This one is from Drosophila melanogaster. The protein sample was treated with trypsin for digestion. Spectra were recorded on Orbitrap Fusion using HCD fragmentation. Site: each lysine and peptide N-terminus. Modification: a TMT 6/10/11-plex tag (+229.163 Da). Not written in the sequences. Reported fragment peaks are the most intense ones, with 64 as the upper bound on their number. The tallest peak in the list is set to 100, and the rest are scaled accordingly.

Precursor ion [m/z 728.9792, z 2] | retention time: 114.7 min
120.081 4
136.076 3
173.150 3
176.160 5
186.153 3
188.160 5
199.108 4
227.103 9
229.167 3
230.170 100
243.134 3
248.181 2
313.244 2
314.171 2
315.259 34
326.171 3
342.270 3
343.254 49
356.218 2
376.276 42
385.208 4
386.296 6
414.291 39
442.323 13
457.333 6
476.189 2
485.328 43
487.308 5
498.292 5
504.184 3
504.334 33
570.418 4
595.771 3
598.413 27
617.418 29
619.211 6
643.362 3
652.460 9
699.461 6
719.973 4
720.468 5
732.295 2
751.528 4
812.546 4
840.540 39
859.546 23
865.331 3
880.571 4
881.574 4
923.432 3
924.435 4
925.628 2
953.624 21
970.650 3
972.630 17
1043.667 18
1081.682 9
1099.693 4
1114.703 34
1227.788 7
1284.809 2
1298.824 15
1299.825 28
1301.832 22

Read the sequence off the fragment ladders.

A neutral mass of 1455.944 Da follows from the precursor at m/z 728.9792 with charge 2+.

With water plus a proton (19.018) as the starting point, the y ladder from the C-terminus reads:
y1 376.276: +357.258 = K(+229.16)
y2 504.334: +128.058 = Q
y3 617.418: +113.084 = L/I
y5 859.546: +242.128 = a gap (could be E + L/I, in either order)
y6 972.630: +113.084 = L/I
y7 1043.667: +71.037 = A
y8 1114.703: +71.036 = A
From the end of the y ladder to the whole peptide (MH+): 342.25 = L/I with the terminal +229.16

b fragments, read from the N-terminus, starting with one proton (1.007):
b1 343.254: +342.247 = L/I with the terminal +229.16
b2 414.291: +71.037 = A
b3 485.328: +71.037 = A
b4 598.413: +113.085 = L/I
b6 840.540: +242.127 = a gap (could be E + L/I, in either order)
b7 953.624: +113.084 = L/I
b8 1081.682: +128.058 = Q
How far from the last b ion to MH+ minus water? 357.26 = K(+229.16)

That gives LAAL{242.127}LQK; these steps do not settle the rest. L stands for leucine or isoleucine, which have the same mass.

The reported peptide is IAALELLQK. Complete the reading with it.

EL weighs 242.127, for the gap of 242.127.
The peptide's calculated mass is 1455.943 Da.

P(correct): 0.99
Labelled peaks:
376.276: y1
504.334: y2
617.418: y3
859.546: y5
972.630: y6
1043.667: y7
1114.703: y8
343.254: b1
414.291: b2
485.328: b3
598.413: b4
840.540: b6
953.624: b7
1081.682: b8
487.308: y2-17
315.259: a1
386.296: a2
457.333: a3
570.418: a4
812.546: a6
925.628: a7
719.973: p-18^2
720.468: p-17^2
243.134: LE internal
314.171: ALE internal
356.218: LEL internal
385.208: AALE internal
230.170: whole tag